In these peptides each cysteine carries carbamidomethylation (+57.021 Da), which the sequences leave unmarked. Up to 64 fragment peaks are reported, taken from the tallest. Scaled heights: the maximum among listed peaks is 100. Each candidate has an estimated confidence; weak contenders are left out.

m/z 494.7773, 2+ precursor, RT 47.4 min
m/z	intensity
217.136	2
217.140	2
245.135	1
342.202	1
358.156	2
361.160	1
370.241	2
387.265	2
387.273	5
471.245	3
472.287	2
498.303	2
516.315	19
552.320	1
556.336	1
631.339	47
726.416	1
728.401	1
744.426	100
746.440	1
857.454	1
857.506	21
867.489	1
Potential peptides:
#1 MLLDELVR	99%
Formula: C43H77N11O13S; Bonds covered: 5 of 7; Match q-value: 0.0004; From protein: N-acetyltransferase (D1631_12490, A0A3M7TGI0); Organism: Chryseobacterium nematophagum; Precursor neutral mass: 987.540 Da; Order not fixed by the main ion series: L6-R8
Explained peaks:
y3 387.273
y4 516.315
y5 631.339
y6 744.426
y7 857.506
b2 245.135
y3-NH3 370.241
y4-H2O 498.303
y6-H2O 726.416
a2 217.136
int(LLD) 342.202
int(LLDE) 471.245

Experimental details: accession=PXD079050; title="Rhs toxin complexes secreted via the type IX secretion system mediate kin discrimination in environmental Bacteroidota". The material is from Chryseobacterium nematophagum. Peptides were produced with trypsin as the protease. Tandem mass spectra were obtained on timsTOF HT.